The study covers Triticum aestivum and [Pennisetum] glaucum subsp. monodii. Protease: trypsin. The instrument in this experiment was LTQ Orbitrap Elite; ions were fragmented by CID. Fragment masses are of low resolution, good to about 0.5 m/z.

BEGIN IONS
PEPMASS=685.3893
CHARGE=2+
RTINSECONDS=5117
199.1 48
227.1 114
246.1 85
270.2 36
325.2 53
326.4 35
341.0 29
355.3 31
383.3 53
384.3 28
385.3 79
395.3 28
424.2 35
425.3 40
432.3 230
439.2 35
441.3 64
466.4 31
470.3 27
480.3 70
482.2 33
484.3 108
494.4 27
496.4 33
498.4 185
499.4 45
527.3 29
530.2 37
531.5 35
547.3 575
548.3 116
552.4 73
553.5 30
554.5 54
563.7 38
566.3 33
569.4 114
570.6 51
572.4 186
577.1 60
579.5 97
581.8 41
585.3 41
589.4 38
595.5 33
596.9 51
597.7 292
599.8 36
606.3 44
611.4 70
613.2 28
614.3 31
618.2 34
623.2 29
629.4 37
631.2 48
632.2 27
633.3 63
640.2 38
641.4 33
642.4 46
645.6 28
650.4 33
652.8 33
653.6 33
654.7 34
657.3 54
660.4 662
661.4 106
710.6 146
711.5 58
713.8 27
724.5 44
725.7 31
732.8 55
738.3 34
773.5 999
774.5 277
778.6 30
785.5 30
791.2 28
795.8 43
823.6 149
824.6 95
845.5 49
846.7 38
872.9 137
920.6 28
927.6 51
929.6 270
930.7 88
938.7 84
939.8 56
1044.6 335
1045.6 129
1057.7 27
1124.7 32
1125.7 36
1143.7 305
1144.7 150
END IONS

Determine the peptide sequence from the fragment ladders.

The precursor appears at m/z 685.3893 with charge 2+; its neutral mass is 1368.764 Da.

The y ladder begins at 19.018 (water plus a proton) and is read from the C-terminus:
y2 246.1: +227.1 = a gap that fits A + R, or K/Q + V, or L/I + N (order open)
y(n) 432.3: +186.2 = a gap that fits W, or A + D, or E + G, or S + V (order open)
y(n) 547.3: +115.0 = D
y(n) 660.4: +113.1 = L/I
y(n) 773.5: +113.1 = L/I
y(n) 929.6: +156.1 = a gap that fits R, or G + V (order open)
y(n) 1044.6: +115.0 = D
y(n) 1143.7: +99.1 = V
From the final y ion to the full peptide (MH+): 226.1 = a gap that fits E + P, or L/I + L/I (order open)

Take a proton (1.007) as the start and read the b series from the N-terminus:
b2 227.1: +226.1 = a gap that fits E + P, or L/I + L/I (order open)
b4 441.3: +214.2 = a gap that fits D + V, or L/I + T (order open)
b5 498.4: +57.1 = G
b7 710.6: +212.2 = a gap that fits D + P, or L/I + V (order open)
b8 823.6: +113.0 = L/I
b9 938.7: +115.1 = D
b(n) 1124.7: +186.0 = a gap that fits W, or A + D, or E + G, or S + V (order open)
Subtract the last b ion from the whole peptide (MH+, less water): 227.1 = a gap that fits A + R, or K/Q + V, or L/I + N (order open)

Across the two ladders, b 498.4 to the complement of y 773.5: 98.9 = V

These steps get as far as <226.1>VDGVLLD<186.0><227.1>, leaving the gaps open. Mass does not tell L from I, so L stands for either.

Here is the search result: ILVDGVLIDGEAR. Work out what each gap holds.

- IL: calculated 226.168, observed 226.1
- GE: calculated 186.064, observed 186.0
- AR: calculated 227.138, observed 227.1
The peptide's calculated mass is 1368.761 Da.

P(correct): 99%
Peaks accounted for: y2 246.1 | y4 432.3 | y5 547.3 | y6 660.4 | y7 773.5 | y9 929.6 | y10 1044.6 | y11 1143.7 | y11++ 572.4 | b2 227.1 | b4 441.3 | b5 498.4 | b7 710.6 | b8 823.6 | b9 938.7 | b11 1124.7 | y6-H2O 642.4 | y11-H2O 1125.7 | b5-H2O 480.3 | b6-H2O 579.5 | b9-H2O 920.6 | b5 isotope 499.4 | y5 isotope 548.3 | y6 isotope 661.4 | b7 isotope 711.5 | y7 isotope 774.5 | b8 isotope 824.6 | y9 isotope 930.7 | b9 isotope 939.8 | y10 isotope 1045.6 | y11 isotope 1144.7